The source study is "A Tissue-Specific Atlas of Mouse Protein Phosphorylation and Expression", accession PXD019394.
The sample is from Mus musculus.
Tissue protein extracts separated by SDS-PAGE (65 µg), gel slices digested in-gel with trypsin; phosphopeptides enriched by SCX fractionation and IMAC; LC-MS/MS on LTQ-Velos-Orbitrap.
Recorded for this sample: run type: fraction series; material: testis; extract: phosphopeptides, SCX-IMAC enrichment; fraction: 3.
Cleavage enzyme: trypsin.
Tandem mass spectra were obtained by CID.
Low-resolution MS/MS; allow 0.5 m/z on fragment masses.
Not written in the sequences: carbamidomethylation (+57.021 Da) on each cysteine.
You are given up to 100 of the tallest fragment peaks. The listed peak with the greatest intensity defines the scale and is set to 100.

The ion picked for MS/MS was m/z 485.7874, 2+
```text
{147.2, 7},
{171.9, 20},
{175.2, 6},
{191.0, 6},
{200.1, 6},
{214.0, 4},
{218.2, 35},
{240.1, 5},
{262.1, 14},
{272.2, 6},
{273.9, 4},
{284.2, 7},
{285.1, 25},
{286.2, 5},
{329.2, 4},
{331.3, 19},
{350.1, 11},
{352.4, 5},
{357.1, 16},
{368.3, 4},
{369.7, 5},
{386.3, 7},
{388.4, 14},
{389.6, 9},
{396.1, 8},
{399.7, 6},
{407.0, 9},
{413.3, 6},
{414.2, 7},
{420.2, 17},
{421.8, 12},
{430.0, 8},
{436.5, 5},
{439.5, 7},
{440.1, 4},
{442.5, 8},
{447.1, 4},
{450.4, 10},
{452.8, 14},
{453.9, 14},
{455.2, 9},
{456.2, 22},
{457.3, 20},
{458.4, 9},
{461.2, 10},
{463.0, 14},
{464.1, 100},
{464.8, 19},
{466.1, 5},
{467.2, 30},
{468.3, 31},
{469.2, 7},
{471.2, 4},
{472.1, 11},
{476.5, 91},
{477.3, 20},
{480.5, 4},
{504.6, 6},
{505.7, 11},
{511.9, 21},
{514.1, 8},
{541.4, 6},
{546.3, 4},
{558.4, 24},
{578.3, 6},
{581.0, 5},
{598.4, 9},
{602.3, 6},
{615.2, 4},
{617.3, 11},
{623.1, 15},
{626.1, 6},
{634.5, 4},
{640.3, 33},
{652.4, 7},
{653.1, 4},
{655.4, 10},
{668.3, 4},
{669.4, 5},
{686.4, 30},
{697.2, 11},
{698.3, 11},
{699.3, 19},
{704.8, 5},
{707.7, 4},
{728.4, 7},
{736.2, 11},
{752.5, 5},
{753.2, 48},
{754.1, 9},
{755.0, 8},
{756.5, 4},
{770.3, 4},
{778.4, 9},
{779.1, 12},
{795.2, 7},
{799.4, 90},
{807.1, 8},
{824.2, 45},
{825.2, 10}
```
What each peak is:
147.2	y1
171.9	b1
200.1	y2-H2O
218.2	y2
285.1	b2
331.3	y3
396.1	b3-NH3
476.5	prec-H2O^2+
558.4	y5
640.3	b5
669.4	y6-NH3
686.4	y6
753.2	b6
754.1	b6 M+1
799.4	y7
824.2	b7
825.2	b7 M+1
ID: [+43.0058]-QLQQVIAK, very likely
Modifications: carbamylation on the N-terminus
Backbone bonds with an ion: 6 of 7
Order taken from the database: Q4-V5